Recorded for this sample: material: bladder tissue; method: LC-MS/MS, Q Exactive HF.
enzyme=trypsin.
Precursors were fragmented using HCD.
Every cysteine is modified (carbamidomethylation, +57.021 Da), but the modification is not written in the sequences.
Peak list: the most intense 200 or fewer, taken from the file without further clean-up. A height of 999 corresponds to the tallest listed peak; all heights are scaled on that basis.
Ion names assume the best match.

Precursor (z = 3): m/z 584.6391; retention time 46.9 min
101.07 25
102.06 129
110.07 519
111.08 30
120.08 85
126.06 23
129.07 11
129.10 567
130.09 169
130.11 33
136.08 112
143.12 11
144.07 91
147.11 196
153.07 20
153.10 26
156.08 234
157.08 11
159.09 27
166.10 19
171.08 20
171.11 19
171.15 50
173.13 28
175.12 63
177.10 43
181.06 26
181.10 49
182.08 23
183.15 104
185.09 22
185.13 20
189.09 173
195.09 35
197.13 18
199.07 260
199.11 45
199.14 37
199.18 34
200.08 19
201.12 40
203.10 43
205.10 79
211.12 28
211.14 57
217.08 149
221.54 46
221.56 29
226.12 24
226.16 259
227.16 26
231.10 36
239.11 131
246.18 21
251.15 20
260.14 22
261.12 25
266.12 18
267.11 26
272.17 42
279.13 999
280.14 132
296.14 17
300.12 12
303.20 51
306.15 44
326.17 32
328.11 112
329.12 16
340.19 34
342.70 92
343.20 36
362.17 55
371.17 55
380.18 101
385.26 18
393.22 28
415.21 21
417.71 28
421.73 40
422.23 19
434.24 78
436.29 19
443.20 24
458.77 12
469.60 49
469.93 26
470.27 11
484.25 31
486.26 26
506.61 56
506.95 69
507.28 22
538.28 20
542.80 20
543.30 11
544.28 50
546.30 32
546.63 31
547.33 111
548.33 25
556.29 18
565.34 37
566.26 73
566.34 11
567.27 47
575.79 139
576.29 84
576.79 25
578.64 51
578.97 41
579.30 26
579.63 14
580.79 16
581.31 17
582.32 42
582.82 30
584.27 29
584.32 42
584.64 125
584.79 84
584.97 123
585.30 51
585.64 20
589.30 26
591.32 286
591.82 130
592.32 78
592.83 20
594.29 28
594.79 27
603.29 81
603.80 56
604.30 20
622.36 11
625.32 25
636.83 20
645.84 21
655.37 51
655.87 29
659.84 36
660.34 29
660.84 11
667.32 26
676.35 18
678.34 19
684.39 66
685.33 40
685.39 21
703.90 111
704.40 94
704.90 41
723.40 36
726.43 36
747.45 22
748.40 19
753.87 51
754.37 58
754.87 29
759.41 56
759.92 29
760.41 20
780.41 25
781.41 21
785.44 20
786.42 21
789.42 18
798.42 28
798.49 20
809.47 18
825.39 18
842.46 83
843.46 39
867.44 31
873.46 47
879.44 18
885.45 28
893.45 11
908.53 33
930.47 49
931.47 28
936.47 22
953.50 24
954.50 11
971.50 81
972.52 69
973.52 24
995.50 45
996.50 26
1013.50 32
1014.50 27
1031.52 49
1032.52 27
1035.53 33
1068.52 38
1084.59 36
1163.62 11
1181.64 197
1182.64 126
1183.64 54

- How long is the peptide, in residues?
  Number of residues: 16.

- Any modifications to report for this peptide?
  No, none to report.

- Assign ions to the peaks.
  - 147.11: y1 +K
- 246.18: y2 +V
- 303.20: y3 +G
- 434.24: y4 +M
- 547.33: y5 +L
- 684.39: y6 +H
- 342.70: y6^2
- 785.44: y7 +T
- 393.22: y7^2
- 842.46: y8 +G
- 421.73: y8^2
- 971.50: y9 +E
- 486.26: y9^2
- 1084.59: y10 +L
- 542.80: y10^2
- 1181.64: y11 +P
- 591.32: y11^2
- 655.37: y12^2 +K
- 703.90: y13^2 +P
- 469.60: y13^3
- 546.30: y15^3 +TE
- 217.08: b2 +DT
- 1068.52: b10
- 603.29: b11^2 +H
- 659.84: b12^2 +L
- 753.87: b14^2 +MG
- 129.10: y1-18
- 130.09: y1-17
- 953.50: y9-18
- 1163.62: y11-18
- 582.32: y11-18^2
- 759.41: y14-18^2
- 199.07: b2-18
- 328.11: b3-18
- 594.29: b11-18^2
- 189.09: a2
- 578.64: parent-18^3
- 584.64: parent^3
- 296.14: internal-GTH
- 340.19: internal-PLE
- 436.29: internal-PKPL
- 565.34: internal-PKPLE
- 622.36: internal-PKPLEG
- 102.06: immonium E
- 110.07: immonium H
- 111.08: immonium H+i
- 130.11: y1-18+i
- 329.12: b3-18+i
- 343.20: y6^2+i
- 422.23: y8^2+i
- 469.93: y13^3+i
- 470.27: y13^3+2i
- 543.30: y10^2+i
- 546.63: y15^3+i
- 548.33: y5+i
- 566.34: internal-PKPLE+i
- 578.97: parent-18^3+i
- 579.30: parent-18^3+2i
- 579.63: parent-18^3+3i
- 582.82: y11-18^2+i
- 584.97: parent^3+i
- 591.82: y11^2+i
- 592.32: y11^2+2i
- 592.83: y11^2+3i
- 594.79: b11-18^2+i
- 603.80: b11^2+i
- 604.30: b11^2+2i
- 655.87: y12^2+i
- 660.34: b12^2+i
- 660.84: b12^2+2i
- 685.39: y6+i
- 704.40: y13^2+i
- 704.90: y13^2+2i
- 754.37: b14^2+i
- 754.87: b14^2+2i
- 759.92: y14-18^2+i
- 760.41: y14-18^2+2i
- 843.46: y8+i
- 954.50: y9-18+i
- 1182.64: y11+i
- 1183.64: y11+2i

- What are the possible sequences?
  DTEPKPLEGTHLMGVK (confidence 0.99)